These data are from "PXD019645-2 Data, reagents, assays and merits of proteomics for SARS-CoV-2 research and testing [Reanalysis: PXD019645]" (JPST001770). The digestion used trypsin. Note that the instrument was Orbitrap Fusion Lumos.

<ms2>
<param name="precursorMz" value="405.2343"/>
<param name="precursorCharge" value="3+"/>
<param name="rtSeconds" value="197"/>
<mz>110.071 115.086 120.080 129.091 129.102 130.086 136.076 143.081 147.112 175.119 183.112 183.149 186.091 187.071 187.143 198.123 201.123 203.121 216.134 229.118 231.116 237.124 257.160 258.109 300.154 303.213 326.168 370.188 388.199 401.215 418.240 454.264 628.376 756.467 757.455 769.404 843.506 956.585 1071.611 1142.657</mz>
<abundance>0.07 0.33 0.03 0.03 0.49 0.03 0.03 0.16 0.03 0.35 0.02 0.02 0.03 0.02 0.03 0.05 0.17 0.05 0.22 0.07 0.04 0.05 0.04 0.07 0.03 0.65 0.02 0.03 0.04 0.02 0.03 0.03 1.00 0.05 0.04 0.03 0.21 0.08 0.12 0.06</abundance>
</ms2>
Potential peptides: {"AADLSKPIDKR": "secure"}
Modified residues: none; Monoisotopic mass: 1212.6826 Da; Share of listed intensity explained: 78%; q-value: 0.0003; Order not fixed by the main ion series: P7-I8
Identified fragments:
ion	m/z
y1	175.119
y2	303.213
y3	418.240
y5	628.376
y6	756.467
y7	843.506
y8	956.585
y9	1071.611
y10	1142.657
b2	143.081
b3	258.109
y3-17	401.215
y4-18^2	257.160
a2	115.086
internal-LS-18	183.112
internal-AD	187.071
internal-SK-18	198.123
internal-LS	201.123
internal-SK	216.134
internal-DL	229.118
internal-ADL	300.154
internal-PID	326.168
internal-KPID	454.264